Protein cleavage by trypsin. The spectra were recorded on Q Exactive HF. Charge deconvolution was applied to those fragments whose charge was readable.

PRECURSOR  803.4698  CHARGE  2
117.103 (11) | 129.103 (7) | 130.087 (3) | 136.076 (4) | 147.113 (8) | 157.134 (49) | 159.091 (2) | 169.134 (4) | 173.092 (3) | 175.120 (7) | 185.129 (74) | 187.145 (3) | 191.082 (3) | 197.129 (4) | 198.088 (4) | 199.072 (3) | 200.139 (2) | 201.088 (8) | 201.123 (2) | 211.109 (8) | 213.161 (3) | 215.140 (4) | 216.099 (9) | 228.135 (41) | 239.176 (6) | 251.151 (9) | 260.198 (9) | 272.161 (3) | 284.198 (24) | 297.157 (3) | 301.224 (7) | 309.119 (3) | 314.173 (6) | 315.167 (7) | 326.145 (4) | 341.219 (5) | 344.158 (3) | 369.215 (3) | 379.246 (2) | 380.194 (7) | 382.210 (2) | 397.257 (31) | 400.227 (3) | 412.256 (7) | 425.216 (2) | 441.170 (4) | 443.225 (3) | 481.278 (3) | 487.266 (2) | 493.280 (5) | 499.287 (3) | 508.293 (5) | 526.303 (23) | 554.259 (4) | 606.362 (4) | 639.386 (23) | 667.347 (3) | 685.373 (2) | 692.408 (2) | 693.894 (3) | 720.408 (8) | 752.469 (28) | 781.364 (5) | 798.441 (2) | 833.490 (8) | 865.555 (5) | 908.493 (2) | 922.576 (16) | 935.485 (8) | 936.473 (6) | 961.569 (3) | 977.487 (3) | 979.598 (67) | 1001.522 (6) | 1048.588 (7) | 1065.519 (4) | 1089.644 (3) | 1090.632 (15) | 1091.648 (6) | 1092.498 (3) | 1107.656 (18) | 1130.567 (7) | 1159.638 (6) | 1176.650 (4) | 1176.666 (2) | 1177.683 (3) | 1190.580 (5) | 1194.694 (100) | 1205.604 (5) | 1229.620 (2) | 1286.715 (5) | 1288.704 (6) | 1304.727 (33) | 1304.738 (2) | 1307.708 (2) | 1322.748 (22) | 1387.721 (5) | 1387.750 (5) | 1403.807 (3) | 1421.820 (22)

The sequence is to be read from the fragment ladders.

The 2+ precursor at m/z 803.4698 corresponds to a neutral mass of 1604.925 Da.

y ladder (C-terminus first), start = water + proton (19.018):
y1 147.113: +128.095 = K
y2 260.198: +113.085 = L/I
y3 397.257: +137.059 = H
y4 526.303: +129.046 = E
y5 639.386: +113.083 = L/I
y6 752.469: +113.083 = L/I
y7 865.555: +113.086 = L/I
y8 922.576: +57.021 = G
y9 979.598: +57.022 = G
y10 1107.656: +128.058 = Q
y11 1194.694: +87.038 = S
y12 1322.748: +128.054 = Q
y13 1421.820: +99.072 = V
Subtract the last y ion from the whole peptide (MH+): 184.11 = possibly A + L/I (order not shown)

The b-ion series, read from the N-terminus, with a start of 1.007 (one proton):
b2 185.129: +184.122 = possibly A + L/I (order not shown)
b3 284.198: +99.069 = V
b4 412.256: +128.058 = Q
b5 499.287: +87.031 = S

These singly charged ions give only part of the sequence: [184.122 Da]VQSQGGLLLEHLK. I and L are not distinguished.

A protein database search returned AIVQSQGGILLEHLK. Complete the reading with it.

Gap 184.122 -> AI (184.121)
The peptide's calculated mass is 1604.925 Da.

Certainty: secure
Explained peaks:
| m/z | ion |
|---|---|
| 129.103 | y1-H2O |
| 130.087 | y1-NH3 |
| 147.113 | y1 |
| 157.134 | a2 |
| 185.129 | b2 |
| 198.088 | int(QS-H2O) |
| 200.139 | int(VQ-CO) |
| 213.161 | int(IV) |
| 216.099 | int(QS) |
| 228.135 | int(VQ) |
| 251.151 | int(HL) |
| 260.198 | y2 |
| 284.198 | b3 |
| 297.157 | int(VQS-H2O) |
| 315.167 | int(VQS) |
| 326.145 | int(QSQ-H2O) |
| 341.219 | int(IVQ) |
| 344.158 | int(QSQ) |
| 379.246 | y3-H2O |
| 380.194 | int(LEH) |
| 397.257 | y3 |
| 412.256 | b4 |
| 443.225 | int(VQSQ) |
| 481.278 | b5-H2O |
| 493.280 | int(LLEH) |
| 499.287 | b5 |
| 508.293 | y4-H2O |
| 526.303 | y4 |
| 639.386 | y5 |
| 667.347 | b7-NH3 |
| 752.469 | y6 |
| 865.555 | y7 |
| 922.576 | y8 |
| 979.598 | y9 |
| 1089.644 | y10-H2O |
| 1090.632 | y10-NH3 |
| 1107.656 | y10 |
| 1194.694 | y11 |
| 1304.727 | y12-H2O |
| 1322.748 | y12 |
| 1403.807 | y13-H2O |
| 1421.820 | y13 |